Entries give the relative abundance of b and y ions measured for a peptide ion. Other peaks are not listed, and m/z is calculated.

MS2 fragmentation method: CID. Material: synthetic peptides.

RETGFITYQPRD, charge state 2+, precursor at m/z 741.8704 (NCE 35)
m/z=286.151, ab=3, assignment=b2
m/z=352.690, ab=3, assignment=b6^2
m/z=387.199, ab=7, assignment=y3
m/z=403.214, ab=1, assignment=b7^2
m/z=515.257, ab=4, assignment=y4
m/z=520.264, ab=1, assignment=y8^2
m/z=548.775, ab=1, assignment=y9^2
m/z=591.289, ab=5, assignment=b5
m/z=597.301, ab=2, assignment=b10^2
m/z=599.299, ab=2, assignment=y10^2
m/z=663.820, ab=3, assignment=y11^2
m/z=675.352, ab=100, assignment=b11^2
m/z=678.321, ab=9, assignment=y5
m/z=704.373, ab=11, assignment=b6
m/z=779.368, ab=6, assignment=y6
m/z=805.420, ab=8, assignment=b7
m/z=892.452, ab=6, assignment=y7
m/z=968.484, ab=12, assignment=b8
m/z=1039.521, ab=3, assignment=y8
m/z=1096.542, ab=54, assignment=y9
m/z=1193.595, ab=1, assignment=b10
m/z=1197.590, ab=13, assignment=y10
m/z=1326.632, ab=8, assignment=y11

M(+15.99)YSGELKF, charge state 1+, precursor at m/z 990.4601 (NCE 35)
m/z=311.106, ab=10, assignment=b2
m/z=398.138, ab=2, assignment=b3
m/z=407.265, ab=1, assignment=y3
m/z=536.308, ab=2, assignment=y4
m/z=584.202, ab=9, assignment=b5
m/z=680.361, ab=17, assignment=y6
m/z=697.286, ab=18, assignment=b6
m/z=825.381, ab=100, assignment=b7
m/z=843.425, ab=4, assignment=y7

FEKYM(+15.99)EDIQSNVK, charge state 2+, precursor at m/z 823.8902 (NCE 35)
m/z=246.181, ab=1, assignment=y2
m/z=277.118, ab=3, assignment=b2
m/z=360.224, ab=3, assignment=y3
m/z=405.213, ab=7, assignment=b3
m/z=447.256, ab=13, assignment=y4
m/z=540.255, ab=3, assignment=y9^2
m/z=568.277, ab=23, assignment=b4
m/z=575.315, ab=13, assignment=y5
m/z=621.787, ab=2, assignment=y10^2
m/z=685.835, ab=100, assignment=y11^2
m/z=688.399, ab=30, assignment=y6
m/z=701.303, ab=4, assignment=b11^2
m/z=715.312, ab=10, assignment=b5
m/z=750.356, ab=8, assignment=y12^2
m/z=750.837, ab=13, assignment=b12^2
m/z=803.426, ab=20, assignment=y7
m/z=844.355, ab=7, assignment=b6
m/z=932.468, ab=26, assignment=y8
m/z=959.382, ab=21, assignment=b7
m/z=1072.466, ab=13, assignment=b8
m/z=1079.504, ab=33, assignment=y9
m/z=1200.524, ab=13, assignment=b9
m/z=1242.567, ab=51, assignment=y10
m/z=1287.556, ab=3, assignment=b10
m/z=1370.662, ab=4, assignment=y11
m/z=1401.599, ab=4, assignment=b11
m/z=1500.667, ab=7, assignment=b12

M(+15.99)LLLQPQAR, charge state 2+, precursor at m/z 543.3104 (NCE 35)
m/z=246.156, ab=2, assignment=y2
m/z=261.127, ab=29, assignment=b2
m/z=374.215, ab=75, assignment=y3
m/z=413.251, ab=2, assignment=y7^2
m/z=471.267, ab=100, assignment=y4
m/z=487.295, ab=32, assignment=b4
m/z=599.326, ab=57, assignment=y5
m/z=615.353, ab=47, assignment=b5
m/z=712.410, ab=85, assignment=y6
m/z=825.494, ab=40, assignment=y7
m/z=840.465, ab=2, assignment=b7
m/z=911.502, ab=3, assignment=b8

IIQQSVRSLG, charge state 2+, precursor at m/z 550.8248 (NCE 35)
m/z=189.123, ab=2, assignment=y2
m/z=227.175, ab=10, assignment=b2
m/z=276.155, ab=6, assignment=y3
m/z=355.234, ab=14, assignment=b3
m/z=373.711, ab=2, assignment=y7^2
m/z=413.251, ab=10, assignment=b7^2
m/z=432.257, ab=22, assignment=y4
m/z=437.741, ab=53, assignment=y8^2
m/z=456.767, ab=37, assignment=b8^2
m/z=483.293, ab=14, assignment=b4
m/z=494.283, ab=27, assignment=y9^2
m/z=513.309, ab=100, assignment=b9^2
m/z=531.325, ab=20, assignment=y5
m/z=570.325, ab=8, assignment=b5
m/z=618.357, ab=20, assignment=y6
m/z=669.393, ab=14, assignment=b6
m/z=746.416, ab=33, assignment=y7
m/z=825.494, ab=25, assignment=b7
m/z=874.474, ab=31, assignment=y8
m/z=912.526, ab=27, assignment=b8

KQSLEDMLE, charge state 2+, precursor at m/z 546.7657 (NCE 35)
m/z=257.161, ab=2, assignment=b2
m/z=261.145, ab=24, assignment=y2
m/z=344.193, ab=2, assignment=b3
m/z=392.185, ab=5, assignment=y3
m/z=416.697, ab=6, assignment=b7^2
m/z=457.277, ab=10, assignment=b4
m/z=473.239, ab=32, assignment=b8^2
m/z=507.212, ab=15, assignment=y4
m/z=586.320, ab=23, assignment=b5
m/z=636.255, ab=9, assignment=y5
m/z=701.346, ab=10, assignment=b6
m/z=749.339, ab=3, assignment=y6
m/z=832.387, ab=66, assignment=b7
m/z=836.371, ab=6, assignment=y7
m/z=945.471, ab=100, assignment=b8

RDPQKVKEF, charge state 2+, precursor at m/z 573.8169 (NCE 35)
m/z=272.135, ab=100, assignment=b2
m/z=295.129, ab=4, assignment=y2
m/z=362.709, ab=19, assignment=b6^2
m/z=423.224, ab=41, assignment=y3
m/z=426.756, ab=84, assignment=b7^2
m/z=491.277, ab=80, assignment=b8^2
m/z=495.766, ab=6, assignment=y8^2
m/z=497.247, ab=21, assignment=b4
m/z=522.292, ab=17, assignment=y4
m/z=625.342, ab=39, assignment=b5
m/z=650.387, ab=4, assignment=y5
m/z=724.410, ab=67, assignment=b6
m/z=852.505, ab=20, assignment=b7
m/z=875.499, ab=93, assignment=y7

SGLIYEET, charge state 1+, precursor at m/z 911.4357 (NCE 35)
m/z=258.145, ab=1, assignment=b3
m/z=371.229, ab=10, assignment=b4
m/z=534.292, ab=26, assignment=b5
m/z=541.214, ab=21, assignment=y4
m/z=654.298, ab=6, assignment=y5
m/z=663.335, ab=49, assignment=b6
m/z=767.382, ab=3, assignment=y6
m/z=792.377, ab=100, assignment=b7

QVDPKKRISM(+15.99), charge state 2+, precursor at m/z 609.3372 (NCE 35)
m/z=325.686, ab=10, assignment=y5^2
m/z=343.161, ab=14, assignment=b3
m/z=438.260, ab=100, assignment=y7^2
m/z=495.774, ab=14, assignment=y8^2
m/z=522.270, ab=5, assignment=y4
m/z=526.814, ab=19, assignment=b9^2
m/z=545.308, ab=14, assignment=y9^2
m/z=568.309, ab=86, assignment=b5
m/z=650.365, ab=10, assignment=y5
m/z=875.513, ab=57, assignment=y7
m/z=990.540, ab=10, assignment=y8
m/z=1052.621, ab=14, assignment=b9

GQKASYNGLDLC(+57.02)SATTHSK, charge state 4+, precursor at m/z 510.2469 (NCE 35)
m/z=186.087, ab=7, assignment=b2
m/z=234.145, ab=3, assignment=y2
m/z=287.153, ab=4, assignment=y5^2
m/z=314.182, ab=3, assignment=b3
m/z=318.161, ab=7, assignment=b6^2
m/z=322.672, ab=1, assignment=y6^2
m/z=335.499, ab=1, assignment=y9^3
m/z=366.188, ab=15, assignment=y7^2
m/z=371.204, ab=1, assignment=y3
m/z=373.841, ab=4, assignment=y10^3
m/z=375.182, ab=15, assignment=b7^2
m/z=385.219, ab=3, assignment=b4
m/z=403.693, ab=5, assignment=b8^2
m/z=411.536, ab=10, assignment=y11^3
m/z=430.543, ab=8, assignment=y12^3
m/z=446.203, ab=25, assignment=y8^2
m/z=460.235, ab=8, assignment=b9^2
m/z=468.558, ab=22, assignment=y13^3
m/z=472.251, ab=8, assignment=y4
m/z=502.745, ab=21, assignment=y9^2
m/z=517.749, ab=1, assignment=b10^2
m/z=522.912, ab=3, assignment=y14^3
m/z=551.923, ab=11, assignment=y15^3
m/z=560.259, ab=100, assignment=y10^2
m/z=573.299, ab=12, assignment=y5
m/z=574.291, ab=7, assignment=b11^2
m/z=575.602, ab=7, assignment=y16^3
m/z=616.801, ab=15, assignment=y11^2
m/z=618.300, ab=92, assignment=y17^3
m/z=635.315, ab=10, assignment=b6
m/z=644.336, ab=4, assignment=y6
m/z=645.311, ab=79, assignment=y12^2
m/z=654.306, ab=1, assignment=b12^2
m/z=702.333, ab=27, assignment=y13^2
m/z=731.368, ab=4, assignment=y7
m/z=749.358, ab=1, assignment=b7
m/z=783.865, ab=1, assignment=y14^2
m/z=806.379, ab=4, assignment=b8
m/z=891.399, ab=1, assignment=y8

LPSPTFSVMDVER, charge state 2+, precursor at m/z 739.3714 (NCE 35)
m/z=211.144, ab=2, assignment=b2
m/z=298.176, ab=11, assignment=b3
m/z=304.162, ab=4, assignment=y2
m/z=395.229, ab=1, assignment=b4
m/z=403.230, ab=32, assignment=y3
m/z=496.277, ab=4, assignment=b5
m/z=518.257, ab=14, assignment=y4
m/z=542.261, ab=1, assignment=y9^2
m/z=590.787, ab=81, assignment=y10^2
m/z=634.303, ab=46, assignment=y11^2
m/z=643.345, ab=8, assignment=b6
m/z=649.297, ab=35, assignment=y5
m/z=682.829, ab=94, assignment=y12^2
m/z=730.377, ab=51, assignment=b7
m/z=748.366, ab=22, assignment=y6
m/z=829.445, ab=5, assignment=b8
m/z=835.398, ab=62, assignment=y7
m/z=960.486, ab=4, assignment=b9
m/z=982.466, ab=43, assignment=y8
m/z=1075.513, ab=28, assignment=b10
m/z=1083.514, ab=18, assignment=y9
m/z=1174.581, ab=2, assignment=b11
m/z=1180.567, ab=100, assignment=y10
m/z=1267.599, ab=57, assignment=y11
m/z=1303.624, ab=5, assignment=b12
m/z=1364.651, ab=3, assignment=y12

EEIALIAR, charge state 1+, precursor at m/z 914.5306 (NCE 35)
m/z=359.240, ab=2, assignment=y3
m/z=372.177, ab=6, assignment=b3
m/z=443.214, ab=16, assignment=b4
m/z=472.324, ab=7, assignment=y4
m/z=543.361, ab=4, assignment=y5
m/z=556.298, ab=20, assignment=b5
m/z=656.445, ab=100, assignment=y6
m/z=669.382, ab=14, assignment=b6
m/z=740.419, ab=9, assignment=b7
m/z=785.488, ab=43, assignment=y7